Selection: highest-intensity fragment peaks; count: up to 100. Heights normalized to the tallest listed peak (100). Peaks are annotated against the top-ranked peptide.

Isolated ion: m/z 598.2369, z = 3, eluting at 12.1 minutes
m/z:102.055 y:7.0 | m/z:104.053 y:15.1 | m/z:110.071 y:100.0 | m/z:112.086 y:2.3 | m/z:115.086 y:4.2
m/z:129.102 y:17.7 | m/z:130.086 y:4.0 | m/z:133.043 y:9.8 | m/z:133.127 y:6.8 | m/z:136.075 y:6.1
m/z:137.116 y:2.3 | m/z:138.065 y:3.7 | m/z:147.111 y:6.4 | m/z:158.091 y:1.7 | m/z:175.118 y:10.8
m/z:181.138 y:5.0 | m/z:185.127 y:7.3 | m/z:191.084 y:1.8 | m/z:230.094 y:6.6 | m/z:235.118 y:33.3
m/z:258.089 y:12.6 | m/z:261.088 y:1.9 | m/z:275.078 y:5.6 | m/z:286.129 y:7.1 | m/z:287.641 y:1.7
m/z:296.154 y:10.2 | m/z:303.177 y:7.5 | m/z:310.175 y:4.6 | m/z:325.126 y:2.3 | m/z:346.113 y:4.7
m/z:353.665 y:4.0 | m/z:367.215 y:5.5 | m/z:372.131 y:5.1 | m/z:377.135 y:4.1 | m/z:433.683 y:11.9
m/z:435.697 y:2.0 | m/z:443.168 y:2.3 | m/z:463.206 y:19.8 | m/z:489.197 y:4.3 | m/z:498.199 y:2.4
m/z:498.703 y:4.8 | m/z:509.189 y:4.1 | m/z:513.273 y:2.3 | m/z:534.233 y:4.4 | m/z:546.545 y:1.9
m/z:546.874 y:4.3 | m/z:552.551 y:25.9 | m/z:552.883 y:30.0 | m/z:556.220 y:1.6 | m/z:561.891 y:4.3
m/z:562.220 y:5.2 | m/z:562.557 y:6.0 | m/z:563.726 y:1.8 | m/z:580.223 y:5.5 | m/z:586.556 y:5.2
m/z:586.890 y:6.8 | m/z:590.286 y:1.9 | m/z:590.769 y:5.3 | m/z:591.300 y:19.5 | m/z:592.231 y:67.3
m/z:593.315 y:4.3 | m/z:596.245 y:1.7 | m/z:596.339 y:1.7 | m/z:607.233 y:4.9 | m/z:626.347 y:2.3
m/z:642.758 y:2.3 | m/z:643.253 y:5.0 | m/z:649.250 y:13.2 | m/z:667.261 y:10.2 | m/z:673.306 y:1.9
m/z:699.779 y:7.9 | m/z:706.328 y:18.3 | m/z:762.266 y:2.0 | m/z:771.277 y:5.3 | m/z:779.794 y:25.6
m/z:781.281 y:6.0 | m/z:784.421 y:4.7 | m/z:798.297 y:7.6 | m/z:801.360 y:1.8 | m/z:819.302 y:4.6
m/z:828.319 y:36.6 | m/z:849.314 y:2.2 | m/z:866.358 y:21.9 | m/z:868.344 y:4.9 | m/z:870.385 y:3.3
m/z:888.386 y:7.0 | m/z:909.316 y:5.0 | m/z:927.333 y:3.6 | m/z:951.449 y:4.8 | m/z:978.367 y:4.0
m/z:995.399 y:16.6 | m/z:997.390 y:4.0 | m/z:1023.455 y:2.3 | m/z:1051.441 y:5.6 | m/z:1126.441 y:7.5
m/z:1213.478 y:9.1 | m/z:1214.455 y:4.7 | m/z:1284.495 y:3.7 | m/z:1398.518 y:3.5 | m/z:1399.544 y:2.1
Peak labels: 175.118 y1; 303.177 y2; 463.206 y3; 591.300 y4; 296.154 y4(2+); 706.328 y5; 353.665 y5(2+); 866.358 y6; 433.683 y6(2+); 995.399 y7; 498.199 y7(2+); 1126.441 y8; 563.726 y8(2+); 1213.478 y9; 607.233 y9(2+); 1284.495 y10; 642.758 y10(2+); 699.779 y11(2+); 779.794 y12(2+); 828.319 y13(2+); 552.551 y13(3+); 235.118 b2; 509.189 b4; 580.223 b5; 667.261 b6; 798.297 b7; 927.333 b8; 158.091 y1-NH3; 287.641 y4-NH3(2+); 978.367 y7-NH3; 489.197 y7-H2O(2+); 771.277 y12-NH3(2+); 377.135 b3-H2O; 562.220 b5-H2O; 649.250 b6-H2O; 325.126 b6-H2O(2+); 781.281 b7-NH3; 592.231 prec-H2O(3+); 230.094 int PC[Carbamidomethyl]-CO; 258.089 int PC[Carbamidomethyl]; 261.088 int ME; 275.078 int C[Carbamidomethyl]N; 372.131 int PC[Carbamidomethyl]N; 443.168 int PC[Carbamidomethyl]NA; 102.055 immonium E; 104.053 immonium M; 110.071 immonium H; 112.086 immonium R-NH3; 133.043 immonium C(cam); 552.883 y13(3+)+i
Peptide candidates: {"HPC[Carbamidomethyl]NASMEC[Carbamidomethyl]DKC[Carbamidomethyl]QR": 0.99}
Modifications: carbamidomethylation on C3, carbamidomethylation on C9 and carbamidomethylation on C12 | Mass error: -1.1 ppm | Explained intensity: 75% | Precursor neutral mass: 1791.689 Da | Order taken from the database: none

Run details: In terms of species, the sample is from Homo sapiens. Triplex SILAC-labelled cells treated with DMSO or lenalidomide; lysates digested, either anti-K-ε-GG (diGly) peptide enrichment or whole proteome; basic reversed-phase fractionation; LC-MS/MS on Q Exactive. The sample: extract: whole proteome; method: triplex SILAC (light/medium/heavy), basic reversed-phase fractionation, Q Exactive; silac mix: light lenalidomide 1 uM, medium lenalidomide 10 uM, heavy DMSO; fraction: 07. Protein cleavage by trypsin. Ion dissociation was performed by HCD.